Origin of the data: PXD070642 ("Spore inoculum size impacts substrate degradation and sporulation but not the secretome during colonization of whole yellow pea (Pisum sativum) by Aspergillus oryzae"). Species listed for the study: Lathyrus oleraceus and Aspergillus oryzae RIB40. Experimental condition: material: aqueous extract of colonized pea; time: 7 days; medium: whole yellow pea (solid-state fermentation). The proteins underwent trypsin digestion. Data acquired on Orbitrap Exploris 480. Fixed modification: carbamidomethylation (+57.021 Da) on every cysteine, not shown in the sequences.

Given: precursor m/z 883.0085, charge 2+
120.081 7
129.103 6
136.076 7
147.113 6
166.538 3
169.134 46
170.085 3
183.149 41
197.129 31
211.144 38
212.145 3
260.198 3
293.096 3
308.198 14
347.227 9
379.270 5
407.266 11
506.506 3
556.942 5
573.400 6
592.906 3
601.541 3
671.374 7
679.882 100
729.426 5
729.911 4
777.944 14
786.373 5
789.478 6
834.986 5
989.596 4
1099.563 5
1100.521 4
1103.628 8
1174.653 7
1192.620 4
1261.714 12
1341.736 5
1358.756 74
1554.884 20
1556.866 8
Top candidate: PIPVPSANSLTDLLSLK, confident, 99%
Chemical formula: C80H137N19O25; Calculated monoisotopic mass: 1764.0033 Da; Intensity explained: 88%; Backbone bonds with an ion: 12 of 16; Protein match: DNA, SC012 (AO090012000287, Q2UD76); Neutral mass: 1764.002 Da
Labelled peaks:
129.103,y(1)-H2O
147.113,y(1)
169.134,int. PV-CO
183.149,a(2)
197.129,int. PV
211.144,b(2)
212.145,b(2) isotope
260.198,y(2)
308.198,b(3)
347.227,y(3)
379.270,a(4)
407.266,b(4)
573.400,y(5)
671.374,y(13)-NH3++
679.882,y(13)++
729.426,y(14)++
777.944,y(15)++
789.478,y(7)
989.596,y(9)
1103.628,y(10)
1174.653,y(11)
1192.620,b(12)
1261.714,y(12)
1341.736,y(13)-NH3
1358.756,y(13)
1554.884,y(15)